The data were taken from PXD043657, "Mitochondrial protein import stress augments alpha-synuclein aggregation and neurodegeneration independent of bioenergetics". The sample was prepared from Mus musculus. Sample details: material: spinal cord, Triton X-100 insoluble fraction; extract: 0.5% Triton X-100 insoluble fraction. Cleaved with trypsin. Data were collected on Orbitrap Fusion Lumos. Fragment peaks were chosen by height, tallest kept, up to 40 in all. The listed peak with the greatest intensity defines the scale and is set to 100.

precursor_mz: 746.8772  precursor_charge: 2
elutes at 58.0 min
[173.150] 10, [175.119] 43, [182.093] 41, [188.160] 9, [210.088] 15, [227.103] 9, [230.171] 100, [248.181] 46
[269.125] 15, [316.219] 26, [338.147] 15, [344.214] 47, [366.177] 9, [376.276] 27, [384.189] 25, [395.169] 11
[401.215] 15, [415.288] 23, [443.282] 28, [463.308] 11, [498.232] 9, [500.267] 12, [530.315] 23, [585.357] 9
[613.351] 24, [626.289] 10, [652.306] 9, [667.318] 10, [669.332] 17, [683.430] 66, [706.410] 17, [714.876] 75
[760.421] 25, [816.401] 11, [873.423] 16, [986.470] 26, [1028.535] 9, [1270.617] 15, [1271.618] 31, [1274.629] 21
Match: [+229.1629]-NVSM[+15.9949]FPGNPER
Estimated confidence: almost certain
Elemental formula: C61[13C]4H102N17[15N]O20S | Calculated mass: 1491.7343 Da | Error: +3.7 ppm | Bonds covered: 7 of 10 | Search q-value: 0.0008 | Protein's organism: Mus musculus | Order not shown by the fragments: P6-N8, P9-E10
Marked peaks: {"175.119": "y1 +R", "401.215": "y3 +PE", "669.332": "y6 +PGN", "816.401": "y7 +F", "344.214": "b1 +[+229.1629]-N", "443.282": "b2 +V", "530.315": "b3 +S", "384.189": "y3-NH3", "498.232": "y4-NH3", "652.306": "y6-NH3", "986.470": "y9-CH4SO", "613.351": "b4-CH4SO", "760.421": "b5-CH4SO", "1028.535": "b8-CH4SO", "316.219": "a1", "415.288": "a2", "714.876": "parent-CH4SO^2+", "269.125": "int(PGN)", "366.177": "int(PGNP)", "230.171": "intact tag"}